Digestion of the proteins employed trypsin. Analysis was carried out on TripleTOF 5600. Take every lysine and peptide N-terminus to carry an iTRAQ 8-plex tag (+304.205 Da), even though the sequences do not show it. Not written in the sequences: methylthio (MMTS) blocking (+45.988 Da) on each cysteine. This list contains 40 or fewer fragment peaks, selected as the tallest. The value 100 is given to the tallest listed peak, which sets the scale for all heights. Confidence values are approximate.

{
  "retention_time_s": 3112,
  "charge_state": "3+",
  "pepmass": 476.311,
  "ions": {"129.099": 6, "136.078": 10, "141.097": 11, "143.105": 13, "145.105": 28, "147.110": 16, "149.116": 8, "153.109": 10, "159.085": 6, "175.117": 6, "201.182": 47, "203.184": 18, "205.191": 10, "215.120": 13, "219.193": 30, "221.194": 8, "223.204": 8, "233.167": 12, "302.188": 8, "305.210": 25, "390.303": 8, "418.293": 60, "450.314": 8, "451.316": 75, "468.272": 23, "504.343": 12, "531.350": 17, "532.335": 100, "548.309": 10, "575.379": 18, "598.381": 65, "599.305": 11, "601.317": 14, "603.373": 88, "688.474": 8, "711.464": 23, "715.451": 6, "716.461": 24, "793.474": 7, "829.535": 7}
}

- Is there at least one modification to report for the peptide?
  The answer is no.

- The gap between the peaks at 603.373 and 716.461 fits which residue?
  The gap equals 113.088 and corresponds to leucine or isoleucine (L/I), which has a residue mass of 113.084.

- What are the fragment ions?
  451.316: y1 +K; 598.381: y2 +F; 711.464: y3 +L; 418.293: b1 +L; 532.335: b2 +N; 603.373: b3 +A; 716.461: b4 +I; 829.535: b5 +L; 390.303: a1; 504.343: a2; 575.379: a3; 305.210: cleaved tag

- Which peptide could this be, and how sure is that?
  LNAILFK - 0.99

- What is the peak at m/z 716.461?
  The peak at m/z 716.461 comes from b4, that is, the first 4 residues (LNAI), charge 1+.

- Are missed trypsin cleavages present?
  Zero.